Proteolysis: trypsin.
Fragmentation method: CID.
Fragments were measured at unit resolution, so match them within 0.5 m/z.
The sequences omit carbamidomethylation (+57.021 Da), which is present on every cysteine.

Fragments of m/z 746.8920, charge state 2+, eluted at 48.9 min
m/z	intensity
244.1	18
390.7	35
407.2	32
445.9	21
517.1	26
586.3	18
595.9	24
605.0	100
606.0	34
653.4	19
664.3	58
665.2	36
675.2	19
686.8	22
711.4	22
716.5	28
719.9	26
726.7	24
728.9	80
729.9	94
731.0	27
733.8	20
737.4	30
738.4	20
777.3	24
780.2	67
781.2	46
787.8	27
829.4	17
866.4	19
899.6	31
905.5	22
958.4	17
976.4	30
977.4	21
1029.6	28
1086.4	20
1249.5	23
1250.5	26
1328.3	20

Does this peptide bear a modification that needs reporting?
Nope.

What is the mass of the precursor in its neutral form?
The expression (m/z − 1.00728) × 2 evaluates to 1491.769 Da.

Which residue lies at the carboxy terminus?
K (lysine).

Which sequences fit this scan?
VAQFAAQLEQYPK [secure, 99%]

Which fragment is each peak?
{"y2": 244.1, "y3": 407.2, "b5": 517.1, "y5": 664.3, "b7": 716.5, "y6": 777.3, "b8": 829.4, "y7": 905.5, "b9": 958.4, "y8": 976.4, "y8 M+1": 977.4, "b10": 1086.4, "b11": 1249.5}

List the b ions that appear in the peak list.
b5, b7, b8, b9, b10 and b11.

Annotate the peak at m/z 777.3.
m/z 777.3 is identified as y6, representing the last 6 residues (LEQYPK), charge 1+.

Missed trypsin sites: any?
The peptide contains none.

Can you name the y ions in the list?
y2, y3, y5, y6, y7 and y8.